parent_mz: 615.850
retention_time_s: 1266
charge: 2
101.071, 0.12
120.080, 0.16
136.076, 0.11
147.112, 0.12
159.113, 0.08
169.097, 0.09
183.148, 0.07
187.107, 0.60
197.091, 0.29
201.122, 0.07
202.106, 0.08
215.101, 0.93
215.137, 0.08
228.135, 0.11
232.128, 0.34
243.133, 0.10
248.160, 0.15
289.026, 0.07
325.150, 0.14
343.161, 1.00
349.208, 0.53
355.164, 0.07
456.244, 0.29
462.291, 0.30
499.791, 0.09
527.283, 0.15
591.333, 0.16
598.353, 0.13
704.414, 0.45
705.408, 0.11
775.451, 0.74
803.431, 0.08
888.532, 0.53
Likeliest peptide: (fo)-SVQLAIEITTK (confidence 85%)
Calculated mass: 1229.6867 Da
Intensity explained: 83%
Backbone bonds with an ion: 9 of 10
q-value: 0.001
Order taken from the database: S1-V2
Peak assignments: 101.071 Q immonium; 147.112 y1; 187.107 a2; 197.091 b2-H2O; 215.101 b2; 215.137 int IT; 228.135 int VQ; 243.133 int IE; 248.160 y2; 325.150 b3-H2O; 343.161 b3; 349.208 y3; 456.244 b4; 462.291 y4; 499.791 y9-H2O++; 527.283 b5; 591.333 y5; 704.414 y6; 775.451 y7; 888.532 y8

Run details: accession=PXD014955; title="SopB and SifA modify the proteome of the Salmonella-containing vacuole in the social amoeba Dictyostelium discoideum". The study covers Dictyostelium discoideum and Salmonella enterica subsp. enterica serovar Typhimurium str. 14028S. Conditions of this sample: fraction: gel slice 3. Peptides were produced with trypsin as the protease. Instrument: Q Exactive; fragmentation: HCD.